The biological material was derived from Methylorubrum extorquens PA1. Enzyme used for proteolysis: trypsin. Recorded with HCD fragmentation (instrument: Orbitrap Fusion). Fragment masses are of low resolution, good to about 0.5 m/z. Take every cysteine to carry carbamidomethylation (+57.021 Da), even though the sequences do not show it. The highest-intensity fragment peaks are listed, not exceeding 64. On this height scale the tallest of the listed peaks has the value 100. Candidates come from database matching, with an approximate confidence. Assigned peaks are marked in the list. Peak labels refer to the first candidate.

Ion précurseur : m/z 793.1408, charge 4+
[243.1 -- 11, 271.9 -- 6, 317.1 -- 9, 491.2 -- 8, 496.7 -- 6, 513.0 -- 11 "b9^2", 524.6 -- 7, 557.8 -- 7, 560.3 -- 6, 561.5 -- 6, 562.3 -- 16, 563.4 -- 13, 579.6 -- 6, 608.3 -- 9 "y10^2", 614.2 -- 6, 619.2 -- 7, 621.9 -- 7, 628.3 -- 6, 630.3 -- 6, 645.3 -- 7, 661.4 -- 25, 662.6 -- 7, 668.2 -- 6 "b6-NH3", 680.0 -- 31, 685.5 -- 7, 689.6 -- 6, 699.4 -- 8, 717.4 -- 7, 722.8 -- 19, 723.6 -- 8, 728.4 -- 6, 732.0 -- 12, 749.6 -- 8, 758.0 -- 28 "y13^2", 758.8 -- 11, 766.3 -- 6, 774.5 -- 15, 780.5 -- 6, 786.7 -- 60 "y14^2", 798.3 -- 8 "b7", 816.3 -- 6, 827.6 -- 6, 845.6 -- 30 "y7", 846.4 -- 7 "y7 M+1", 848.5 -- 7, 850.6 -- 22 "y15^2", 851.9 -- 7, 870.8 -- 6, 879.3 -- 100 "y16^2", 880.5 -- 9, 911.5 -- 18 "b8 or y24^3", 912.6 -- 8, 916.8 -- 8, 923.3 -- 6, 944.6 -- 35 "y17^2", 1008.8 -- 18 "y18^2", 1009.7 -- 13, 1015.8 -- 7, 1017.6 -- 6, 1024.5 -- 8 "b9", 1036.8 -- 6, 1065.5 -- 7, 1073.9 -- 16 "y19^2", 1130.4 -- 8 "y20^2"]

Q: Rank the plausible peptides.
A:
- AQHTCSLILEEMGQGGLETIRNEALNER | very strong, 99%

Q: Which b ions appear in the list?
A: b7 and b9.

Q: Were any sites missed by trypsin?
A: 1: after R21.

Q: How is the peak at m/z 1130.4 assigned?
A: The m/z 1130.4 peak is y20^2, meaning the last 20 residues (LEEMGQGGLETIRNEALNER), charge 2+.